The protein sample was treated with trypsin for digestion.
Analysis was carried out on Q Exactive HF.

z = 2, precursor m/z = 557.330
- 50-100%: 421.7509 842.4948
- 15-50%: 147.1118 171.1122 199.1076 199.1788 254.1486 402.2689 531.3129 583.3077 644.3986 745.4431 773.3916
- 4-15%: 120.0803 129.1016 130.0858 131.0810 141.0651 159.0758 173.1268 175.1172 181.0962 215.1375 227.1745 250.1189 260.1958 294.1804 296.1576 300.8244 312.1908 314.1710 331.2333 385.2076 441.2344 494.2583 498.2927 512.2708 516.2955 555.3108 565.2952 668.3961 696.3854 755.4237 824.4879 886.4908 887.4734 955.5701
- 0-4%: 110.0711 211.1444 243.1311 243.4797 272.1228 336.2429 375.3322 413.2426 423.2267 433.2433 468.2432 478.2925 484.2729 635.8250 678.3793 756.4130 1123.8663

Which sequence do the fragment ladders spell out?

Charge 2+ and m/z 557.330 put the neutral mass of the precursor at 1112.645 Da.

y series | from C-terminus | start H2O + H+ (19.018):
y1 147.1118: +128.0940 = K
y2 260.1958: +113.0840 = L/I
y3 331.2333: +71.0375 = A
y4 402.2689: +71.0356 = A
y5 531.3129: +129.0440 = E
y6 644.3986: +113.0857 = L/I
y7 745.4431: +101.0445 = T
y8 842.4948: +97.0517 = P
y9 955.5701: +113.0753 = L/I
Difference between MH+ and the last y ion: 158.08 = a gap, perhaps A + S, or G + T

These steps get as far as <158.08>LPTLEAALK, leaving the gaps open. I and L are not distinguished.

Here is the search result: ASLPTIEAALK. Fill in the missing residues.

- AS: calculated 158.069, observed 158.08
The whole peptide comes to 1112.644 Da, against 1112.645 measured.

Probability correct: 0.99
Fragment matches:
129.1016: y1-H2O
130.0858: y1-NH3
131.0810: a2
141.0651: b2-H2O
147.1118: y1
159.0758: b2
171.1122: internal PT-CO
181.0962: internal PT-H2O
199.1076: internal PT
211.1444: internal LP
215.1375: internal TI
243.1311: internal IE
254.1486: b3-H2O
260.1958: y2
272.1228: internal EAA
294.1804: internal LPT-H2O
296.1576: internal IEA-H2O
312.1908: internal LPT
314.1710: internal IEA
331.2333: y3
385.2076: internal IEAA
402.2689: y4
421.7509: y8 2+
441.2344: internal PTIE
478.2925: y9 2+
512.2708: internal PTIEA
531.3129: y5
583.3077: internal PTIEAA
644.3986: y6
745.4431: y7
824.4879: y8-H2O
842.4948: y8
955.5701: y9